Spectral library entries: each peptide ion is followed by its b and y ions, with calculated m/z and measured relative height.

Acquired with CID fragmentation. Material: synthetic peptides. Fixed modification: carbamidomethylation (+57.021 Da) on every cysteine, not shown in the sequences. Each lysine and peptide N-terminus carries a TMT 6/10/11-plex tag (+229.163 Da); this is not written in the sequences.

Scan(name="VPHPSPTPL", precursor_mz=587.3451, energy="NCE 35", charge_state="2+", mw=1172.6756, mz=[229.155,329.239,330.202,374.221,422.748,426.291,427.255,473.271,514.287,521.798,563.350,611.340,660.403,747.435,748.399,845.452,945.536,1042.588], intensity=[554,205,72,193,48,48,277,638,132,999,975,385,24,421,132,108,217,12], ann=["y2","b1","y3","b5++","b6++","b2","y4","b7++","y5","b8++","b3","y6","b4","b5","y7","y8","b7","b8"])

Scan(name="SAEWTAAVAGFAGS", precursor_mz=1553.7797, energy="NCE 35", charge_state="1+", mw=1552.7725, mz=[517.282,703.361,804.409,875.446,946.483,1045.552,1116.589,1173.610,1320.679,1391.716,1448.737], intensity=[120,170,270,450,969,999,609,360,440,440,190], ann=["b3","b4","b5","b6","b7","b8","b9","b10","b11","b12","b13"])

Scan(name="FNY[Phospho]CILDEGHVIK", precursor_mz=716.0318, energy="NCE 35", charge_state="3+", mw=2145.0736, mz=[245.184,294.718,363.247,376.276,377.239,391.758,456.279,489.360,491.282,513.793,570.335,588.428,626.877,706.892,725.487,734.311,779.834,782.509,828.407,829.368,885.428,894.342,911.551,1007.426,1026.578,1120.510,1139.662,1235.537,1364.579,1421.601], intensity=[20,10,90,559,150,50,190,999,80,80,80,539,70,519,90,70,669,80,50,509,160,100,60,130,60,130,30,220,80,120], ann=["y2++","y3++","y4++","y1","b1","y5++","y6++","y2","b2","y7++","y8++","y3","y9++","y10++","y4","b3","b10++","y5","y11++","b11++","y12++","b4","y6","b5","y7","b6","y8","b7","b8","b9"])

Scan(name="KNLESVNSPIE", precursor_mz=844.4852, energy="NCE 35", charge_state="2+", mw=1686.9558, mz=[261.145,358.197,445.229,515.818,559.272,565.353,587.428,622.374,658.341,665.890,701.471,714.417,745.373,770.959,814.555,943.598,1030.630,1101.542,1129.698,1243.741,1330.773], intensity=[10,130,50,120,10,140,40,330,30,909,30,180,30,999,50,170,70,30,190,160,270], ann=["y2","y3","y4","b5++","y5","b6++","b1","b7++","y6","b8++","b2","b9++","y7","b10++","b3","b4","b5","y10","b6","b7","b8"])

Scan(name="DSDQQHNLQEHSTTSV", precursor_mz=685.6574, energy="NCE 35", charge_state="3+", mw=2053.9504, mz=[205.118,306.166,345.197,444.707,470.720,494.246,527.741,547.256,558.270,584.283,626.799,631.305,648.312,675.315,712.834,754.858,760.347,781.363,803.373,824.879,855.888,875.403,888.406,925.927,940.432,969.443,1001.490,1115.533,1252.592], intensity=[32,64,129,32,483,64,677,967,32,774,483,419,580,193,806,226,129,999,580,483,64,258,129,64,97,64,193,193,32], ann=["y2","y3","b1","y8++","b6++","y5","b7++","b3","y10++","b8++","y11++","y6","b9++","b4","b10++","y13++","y7","b11++","b5","b12++","y15++","b13++","y8","b14++","b6","b15++","y9","y10","y11"])

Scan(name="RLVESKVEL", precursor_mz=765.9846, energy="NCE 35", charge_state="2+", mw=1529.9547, mz=[386.271,499.355,586.382,598.424,635.916,700.437,717.471,727.466,804.503,814.498,933.545,1032.614,1145.698,1171.756], intensity=[122,24,219,73,329,999,61,426,426,24,85,110,256,12], ann=["b1","b2","b6++","b3","b7++","b8++","y4","b4","y5","b5","y6","y7","y8","b6"])

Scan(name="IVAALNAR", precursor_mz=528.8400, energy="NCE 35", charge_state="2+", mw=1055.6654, mz=[175.119,246.156,343.254,360.199,442.323,473.283,513.360,544.320,584.397,615.357,697.481,714.426,811.524,882.561], intensity=[120,30,529,30,280,30,210,100,460,320,340,999,230,180], ann=["y1","y2","b1","y3","b2","y4","b3","y5","b4","y6","b5","y7","b6","b7"])

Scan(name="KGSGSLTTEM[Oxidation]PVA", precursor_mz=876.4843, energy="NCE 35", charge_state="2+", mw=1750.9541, mz=[286.176,433.212,545.337,587.428,595.861,660.382,731.482,733.900,782.426,788.503,831.960,988.619,1089.667,1165.541,1190.714,1319.757,1466.792], intensity=[87,65,43,65,65,630,43,999,109,22,912,109,109,22,65,261,326], ann=["y3","y4","b7++","b1","b8++","b9++","b3","b10++","b11++","b4","b12++","b6","b7","y12","b8","b9","b10"])

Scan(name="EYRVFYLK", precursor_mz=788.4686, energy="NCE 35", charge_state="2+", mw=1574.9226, mz=[359.213,376.276,400.249,489.360,522.276,527.834,544.292,600.834,609.366,652.423,678.377,777.446,799.492,898.560,924.514,1054.661,1087.577,1200.661,1217.724], intensity=[50,120,40,70,20,20,20,30,999,70,80,10,80,130,30,10,40,110,40], ann=["b1","y1","y4++","y2","b2","y6++","b6++","b7++","y7++","y3","b3","b4","y4","y5","b5","y6","b6","b7","y7"])

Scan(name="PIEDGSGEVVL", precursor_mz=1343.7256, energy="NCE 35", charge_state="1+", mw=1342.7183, mz=[440.307,569.350,684.377,741.398,828.430,885.452,1014.494,1113.562,1212.631], intensity=[40,80,519,40,70,70,549,789,999], ann=["b2","b3","b4","b5","b6","b7","b8","b9","b10"])